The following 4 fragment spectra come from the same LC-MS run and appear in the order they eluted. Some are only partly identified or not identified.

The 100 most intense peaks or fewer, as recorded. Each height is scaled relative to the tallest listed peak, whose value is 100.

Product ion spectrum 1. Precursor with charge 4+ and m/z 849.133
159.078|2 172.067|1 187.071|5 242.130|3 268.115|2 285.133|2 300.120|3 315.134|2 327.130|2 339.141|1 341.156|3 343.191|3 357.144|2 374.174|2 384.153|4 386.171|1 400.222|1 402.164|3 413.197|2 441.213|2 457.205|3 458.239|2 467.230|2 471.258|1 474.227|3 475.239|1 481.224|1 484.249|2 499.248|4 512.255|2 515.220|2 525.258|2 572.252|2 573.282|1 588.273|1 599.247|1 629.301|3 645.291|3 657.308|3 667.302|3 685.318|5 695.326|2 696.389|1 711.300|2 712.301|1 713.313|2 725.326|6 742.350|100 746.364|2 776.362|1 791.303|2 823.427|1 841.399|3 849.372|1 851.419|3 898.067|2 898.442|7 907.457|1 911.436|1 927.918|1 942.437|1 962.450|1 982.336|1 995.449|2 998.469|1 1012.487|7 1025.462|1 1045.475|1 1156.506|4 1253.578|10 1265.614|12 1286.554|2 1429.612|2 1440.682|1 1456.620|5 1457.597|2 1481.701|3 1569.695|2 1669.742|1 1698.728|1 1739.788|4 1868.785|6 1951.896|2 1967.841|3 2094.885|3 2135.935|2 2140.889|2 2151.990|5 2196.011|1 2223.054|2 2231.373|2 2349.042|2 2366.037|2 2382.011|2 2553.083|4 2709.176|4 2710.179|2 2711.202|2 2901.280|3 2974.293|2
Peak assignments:
m/z 474.227: y4
m/z 588.273: y5 +N
m/z 645.291: y6 +G
m/z 742.350: y7 +P
m/z 841.399: y8 +V
m/z 898.442: y9 +G
m/z 1012.487: y10 +N
m/z 1253.578: y13 +P[+15.9949]GA
m/z 2709.176: y28
m/z 187.071: b2 +GE
m/z 315.134: b4 +AG
m/z 402.164: b5 +S
m/z 685.318: b8 +P[+15.9949]GI
m/z 2140.889: b23
m/z 2382.011: b26 +P[+15.9949]GA
m/z 2553.083: b28 +NG
m/z 457.205: y4-NH3
m/z 725.326: y7-NH3
m/z 441.213: y9-NH3²⁺
m/z 995.449: y10-NH3
m/z 2094.885: y22-NH3
m/z 2974.293: y31-H2O
m/z 384.153: b5-H2O
m/z 667.302: b8-H2O
m/z 159.078: a2
m/z 300.120: int(P[+15.9949]GE)
m/z 2710.179: y28+i
m/z 2711.202: y28+2i
Candidate: GEAGSP[+15.9949]GIP[+15.9949]GP[+15.9949]KGEDGKDGSP[+15.9949]GEP[+15.9949]GANGVPGNP[+15.9949]GER
Conf.: very low

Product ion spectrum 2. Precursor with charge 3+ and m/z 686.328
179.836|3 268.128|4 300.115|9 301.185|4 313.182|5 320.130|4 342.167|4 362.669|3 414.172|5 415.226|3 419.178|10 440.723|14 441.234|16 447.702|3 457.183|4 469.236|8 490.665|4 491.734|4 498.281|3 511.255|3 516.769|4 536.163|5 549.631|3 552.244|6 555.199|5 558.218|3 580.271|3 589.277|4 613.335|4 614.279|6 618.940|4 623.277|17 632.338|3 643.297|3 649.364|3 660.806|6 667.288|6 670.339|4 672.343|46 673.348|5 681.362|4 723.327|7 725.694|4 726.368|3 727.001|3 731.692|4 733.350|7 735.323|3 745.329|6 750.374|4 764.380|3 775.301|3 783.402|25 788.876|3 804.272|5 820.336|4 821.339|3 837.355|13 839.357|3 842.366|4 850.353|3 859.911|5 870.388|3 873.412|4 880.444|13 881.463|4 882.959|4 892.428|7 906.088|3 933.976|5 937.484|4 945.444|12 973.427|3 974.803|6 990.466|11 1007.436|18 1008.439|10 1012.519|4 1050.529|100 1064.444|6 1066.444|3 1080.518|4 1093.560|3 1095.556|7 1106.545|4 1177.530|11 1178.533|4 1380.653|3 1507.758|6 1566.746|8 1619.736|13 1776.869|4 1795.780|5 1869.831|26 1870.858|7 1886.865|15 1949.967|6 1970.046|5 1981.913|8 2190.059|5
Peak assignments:
m/z 301.185: y3 +PGK
m/z 613.335: y7
m/z 670.339: y8 +G
m/z 783.402: y9 +P[+15.9949]
m/z 880.444: y10 +P
m/z 440.723: y10²⁺
m/z 937.484: y11 +G
m/z 469.236: y11²⁺
m/z 1050.529: y12 +P[+15.9949]
m/z 1619.736: y18
m/z 1886.865: y21 +P[+15.9949]GP
m/z 1007.436: b11
m/z 1177.530: b13 +P[+15.9949]G
m/z 516.769: y12-H2O²⁺
m/z 745.329: y17-NH3²⁺
m/z 1869.831: y21-NH3
m/z 1981.913: y22-H2O
m/z 268.128: int(P[+15.9949]GP)
m/z 552.244: int(P[+15.9949]GPP[+15.9949]GN)
m/z 1008.439: b11+i
m/z 1178.533: b13+i
Candidate: GLP[+15.9949]GPP[+15.9949]GNNGNP[+15.9949]GPP[+15.9949]GPSGAPGK
Conf.: very low

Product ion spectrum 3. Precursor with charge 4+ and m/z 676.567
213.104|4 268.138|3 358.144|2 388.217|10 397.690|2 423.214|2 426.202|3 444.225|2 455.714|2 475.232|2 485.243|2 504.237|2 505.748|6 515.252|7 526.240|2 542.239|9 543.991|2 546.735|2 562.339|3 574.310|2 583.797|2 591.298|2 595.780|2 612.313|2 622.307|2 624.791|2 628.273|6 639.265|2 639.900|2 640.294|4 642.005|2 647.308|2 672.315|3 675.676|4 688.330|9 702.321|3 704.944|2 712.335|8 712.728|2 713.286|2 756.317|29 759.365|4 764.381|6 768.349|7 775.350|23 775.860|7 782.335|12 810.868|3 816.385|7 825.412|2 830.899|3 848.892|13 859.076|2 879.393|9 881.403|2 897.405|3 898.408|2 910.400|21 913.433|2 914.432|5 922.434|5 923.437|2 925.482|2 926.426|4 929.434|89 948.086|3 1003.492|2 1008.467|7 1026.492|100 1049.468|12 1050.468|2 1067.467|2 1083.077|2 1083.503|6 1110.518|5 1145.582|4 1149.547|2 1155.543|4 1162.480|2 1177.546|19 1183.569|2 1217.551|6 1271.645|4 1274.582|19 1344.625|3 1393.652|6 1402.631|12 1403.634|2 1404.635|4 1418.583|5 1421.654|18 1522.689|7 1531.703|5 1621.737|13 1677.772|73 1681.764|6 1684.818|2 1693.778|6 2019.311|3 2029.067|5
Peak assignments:
m/z 388.217: y4
m/z 688.330: y7 +DGQ
m/z 759.365: y8 +A
m/z 816.385: y9 +G
m/z 929.434: y10 +P[+15.9949]
m/z 1026.492: y11 +P
m/z 1083.503: y12 +G
m/z 848.892: y19²⁺
m/z 859.076: y28³⁺
m/z 756.317: b8
m/z 910.400: b10 +PG
m/z 455.714: b10²⁺
m/z 504.237: b11²⁺ +P
m/z 1177.546: b13 +P[+15.9949]G
m/z 1274.582: b14 +P
m/z 1402.631: b16 +AG
m/z 775.350: b17²⁺ +F
m/z 810.868: b18²⁺ +A
m/z 1677.772: b19 +G
m/z 1008.467: b23²⁺
m/z 1531.703: b17-H2O
m/z 879.393: b20-NH3²⁺
m/z 672.315: parent-NH3⁴⁺
m/z 444.225: int(PAGFA)
m/z 628.273: int(P[+15.9949]GDRGE)
m/z 1403.634: b16+i
Candidate: GAP[+15.9949]GDRGEPGPP[+15.9949]GPAGFAGPP[+15.9949]GADGQP[+15.9949]GAK
Conf.: low

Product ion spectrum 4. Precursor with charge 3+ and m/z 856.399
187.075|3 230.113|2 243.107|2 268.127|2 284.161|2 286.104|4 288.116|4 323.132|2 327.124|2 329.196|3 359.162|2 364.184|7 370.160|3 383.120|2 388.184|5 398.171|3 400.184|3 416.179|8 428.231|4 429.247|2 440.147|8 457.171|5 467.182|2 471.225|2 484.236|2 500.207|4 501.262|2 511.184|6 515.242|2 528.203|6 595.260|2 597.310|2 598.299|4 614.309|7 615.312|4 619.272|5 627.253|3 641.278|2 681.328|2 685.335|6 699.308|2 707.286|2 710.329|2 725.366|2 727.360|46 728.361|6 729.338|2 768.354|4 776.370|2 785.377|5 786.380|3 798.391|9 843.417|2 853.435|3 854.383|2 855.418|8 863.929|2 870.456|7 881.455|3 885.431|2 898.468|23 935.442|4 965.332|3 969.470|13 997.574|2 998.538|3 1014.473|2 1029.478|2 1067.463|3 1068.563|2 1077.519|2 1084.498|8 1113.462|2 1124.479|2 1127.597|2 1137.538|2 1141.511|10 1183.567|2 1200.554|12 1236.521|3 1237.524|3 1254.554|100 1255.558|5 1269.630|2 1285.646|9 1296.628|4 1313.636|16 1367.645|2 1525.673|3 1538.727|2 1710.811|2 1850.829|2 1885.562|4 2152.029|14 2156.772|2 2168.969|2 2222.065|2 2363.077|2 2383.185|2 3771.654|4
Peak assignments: nothing assigned
Candidate: no reliable match

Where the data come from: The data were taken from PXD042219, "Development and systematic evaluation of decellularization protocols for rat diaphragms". The sample under study is from Rattus norvegicus. The digesting enzyme was trypsin. Measurements were performed with impact II as the instrument.